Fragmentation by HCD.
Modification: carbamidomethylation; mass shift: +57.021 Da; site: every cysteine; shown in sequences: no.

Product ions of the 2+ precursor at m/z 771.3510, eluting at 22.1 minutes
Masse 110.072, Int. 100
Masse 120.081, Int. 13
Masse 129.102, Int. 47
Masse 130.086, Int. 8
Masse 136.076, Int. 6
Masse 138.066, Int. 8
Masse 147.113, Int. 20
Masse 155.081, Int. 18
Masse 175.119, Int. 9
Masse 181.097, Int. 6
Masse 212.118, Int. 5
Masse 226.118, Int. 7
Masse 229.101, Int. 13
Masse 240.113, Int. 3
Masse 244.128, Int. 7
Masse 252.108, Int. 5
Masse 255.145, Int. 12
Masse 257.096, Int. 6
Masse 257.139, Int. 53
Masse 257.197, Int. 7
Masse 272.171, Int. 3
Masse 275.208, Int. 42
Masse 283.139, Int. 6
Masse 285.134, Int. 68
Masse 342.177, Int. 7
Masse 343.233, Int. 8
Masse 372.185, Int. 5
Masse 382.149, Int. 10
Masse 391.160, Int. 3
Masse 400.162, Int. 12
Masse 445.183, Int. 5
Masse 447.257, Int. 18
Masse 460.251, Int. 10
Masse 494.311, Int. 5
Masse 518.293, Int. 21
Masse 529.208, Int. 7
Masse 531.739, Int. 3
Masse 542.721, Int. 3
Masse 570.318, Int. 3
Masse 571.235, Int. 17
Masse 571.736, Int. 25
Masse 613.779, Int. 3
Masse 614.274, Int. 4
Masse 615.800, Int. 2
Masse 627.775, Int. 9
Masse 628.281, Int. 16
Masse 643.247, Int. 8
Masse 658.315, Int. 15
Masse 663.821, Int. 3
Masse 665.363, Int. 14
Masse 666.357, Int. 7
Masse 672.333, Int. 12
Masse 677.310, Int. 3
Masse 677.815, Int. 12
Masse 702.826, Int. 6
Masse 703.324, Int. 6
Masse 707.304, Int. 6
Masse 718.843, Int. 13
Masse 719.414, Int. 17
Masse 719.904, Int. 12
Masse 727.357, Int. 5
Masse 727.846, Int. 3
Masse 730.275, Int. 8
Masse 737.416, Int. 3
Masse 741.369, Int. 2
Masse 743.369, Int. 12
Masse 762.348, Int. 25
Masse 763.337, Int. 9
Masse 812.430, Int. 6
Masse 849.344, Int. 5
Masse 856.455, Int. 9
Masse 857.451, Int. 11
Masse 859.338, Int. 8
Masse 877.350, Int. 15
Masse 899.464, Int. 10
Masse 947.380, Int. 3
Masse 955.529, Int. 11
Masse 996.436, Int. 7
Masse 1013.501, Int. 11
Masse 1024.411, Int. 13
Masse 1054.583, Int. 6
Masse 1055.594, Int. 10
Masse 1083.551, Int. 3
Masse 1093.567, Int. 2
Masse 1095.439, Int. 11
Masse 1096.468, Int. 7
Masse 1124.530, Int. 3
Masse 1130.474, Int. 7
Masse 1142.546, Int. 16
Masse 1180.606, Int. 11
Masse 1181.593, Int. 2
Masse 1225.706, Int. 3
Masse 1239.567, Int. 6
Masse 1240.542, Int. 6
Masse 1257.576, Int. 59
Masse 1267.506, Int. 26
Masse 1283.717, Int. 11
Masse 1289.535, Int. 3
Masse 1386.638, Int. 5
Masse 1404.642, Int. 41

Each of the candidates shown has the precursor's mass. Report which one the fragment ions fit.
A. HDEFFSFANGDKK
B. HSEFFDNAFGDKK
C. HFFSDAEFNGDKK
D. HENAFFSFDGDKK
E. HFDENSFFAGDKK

(E)
Match counts for b and y ions: 10 for A, 10 for B, 9 for C, 7 for D and 20 for E.

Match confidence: 0.99
Fragment ions: 110.072: Imm-H, 120.081: Imm-F, 129.102: y(1)-H2O, 130.086: y(1)-NH3, 147.113: y(1), 244.128: DK internal, 257.139: a(2), 257.197: y(2)-H2O, 275.208: y(2), 285.134: b(2), 372.185: AGDK internal, 382.149: b(3)-H2O, 391.160: FAGD internal, 400.162: b(3), 447.257: y(4), 518.293: y(5), 529.208: b(4), 643.247: b(5), 665.363: y(6), 702.826: y(12)++, 703.324: y(12)++ M+1, 730.275: b(6), 762.348: precursor-H2O++, 812.430: y(7), 859.338: b(7)-H2O, 877.350: b(7), 899.464: y(8), 1013.501: y(9), 1024.411: b(8), 1124.530: y(10)-H2O, 1142.546: y(10), 1239.567: y(11)-H2O, 1240.542: y(11)-NH3, 1257.576: y(11), 1267.506: b(11), 1386.638: y(12)-H2O, 1404.642: y(12)